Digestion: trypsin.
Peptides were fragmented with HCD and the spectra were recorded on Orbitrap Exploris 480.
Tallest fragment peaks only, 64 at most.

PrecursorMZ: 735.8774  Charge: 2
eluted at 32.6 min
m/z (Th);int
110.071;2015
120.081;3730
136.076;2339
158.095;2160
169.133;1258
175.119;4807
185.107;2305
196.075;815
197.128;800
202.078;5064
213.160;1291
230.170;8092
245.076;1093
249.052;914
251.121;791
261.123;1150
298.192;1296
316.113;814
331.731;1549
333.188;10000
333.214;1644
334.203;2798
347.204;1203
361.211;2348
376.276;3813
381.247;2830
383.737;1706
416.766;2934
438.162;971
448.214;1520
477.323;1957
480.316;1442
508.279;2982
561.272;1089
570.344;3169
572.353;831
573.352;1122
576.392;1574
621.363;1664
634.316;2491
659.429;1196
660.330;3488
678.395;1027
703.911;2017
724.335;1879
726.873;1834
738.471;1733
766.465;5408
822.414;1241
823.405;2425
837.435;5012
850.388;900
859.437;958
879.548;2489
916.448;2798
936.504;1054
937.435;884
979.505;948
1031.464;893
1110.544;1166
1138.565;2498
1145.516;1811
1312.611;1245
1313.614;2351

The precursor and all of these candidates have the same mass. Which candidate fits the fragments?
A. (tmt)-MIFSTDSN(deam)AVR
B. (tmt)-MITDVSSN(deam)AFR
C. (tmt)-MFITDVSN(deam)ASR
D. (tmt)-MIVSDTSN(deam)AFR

Answer: C
Matched b and y fragment ions: 5 for A, 3 for B, 12 for C and 4 for D.

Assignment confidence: confident, 99%
Ion assignments:
- 175.119: y1
- 333.188: y3
- 448.214: y4
- 634.316: y6
- 850.388: y8
- 1110.544: y10
- 361.211: b1
- 508.279: b2
- 621.363: b3
- 837.435: b5
- 936.504: b6
- 1138.565: b8
- 333.214: a1
- 726.873: p-H2O^2+
- 120.081: immonium F
- 230.170: whole tag